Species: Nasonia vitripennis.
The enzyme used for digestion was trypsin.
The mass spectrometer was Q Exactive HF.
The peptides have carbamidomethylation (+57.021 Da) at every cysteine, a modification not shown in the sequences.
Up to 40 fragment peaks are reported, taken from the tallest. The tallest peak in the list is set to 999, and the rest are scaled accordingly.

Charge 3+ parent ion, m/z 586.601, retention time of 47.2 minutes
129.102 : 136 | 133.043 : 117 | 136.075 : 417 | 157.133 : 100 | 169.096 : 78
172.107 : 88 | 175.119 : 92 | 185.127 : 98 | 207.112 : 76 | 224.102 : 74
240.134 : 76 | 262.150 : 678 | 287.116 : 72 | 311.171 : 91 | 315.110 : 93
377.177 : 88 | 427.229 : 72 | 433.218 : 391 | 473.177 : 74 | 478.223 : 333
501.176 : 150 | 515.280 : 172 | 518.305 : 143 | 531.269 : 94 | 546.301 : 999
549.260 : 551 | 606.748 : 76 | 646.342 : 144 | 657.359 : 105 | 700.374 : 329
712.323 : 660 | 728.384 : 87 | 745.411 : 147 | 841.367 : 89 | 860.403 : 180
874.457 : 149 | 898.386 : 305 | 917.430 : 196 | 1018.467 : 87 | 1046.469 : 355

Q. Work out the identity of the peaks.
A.
mz,ion
175.119,y1
262.150,y2
377.177,y3
478.223,y4
549.260,y5
712.323,y6
841.367,y7
898.386,y8
606.748,y11²⁺
433.218,b3
546.301,b4
700.374,b6
860.403,b7
917.430,b8
1046.469,b9
518.305,a4
1018.467,a9
315.110,int PGC
501.176,int PGCGE
133.043,C(cam) immonium
136.075,Y immonium

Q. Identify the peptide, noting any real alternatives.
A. RFEIPGCGEYATDSR (0.99)

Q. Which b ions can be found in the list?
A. b3, b4, b6, b7, b8 and b9.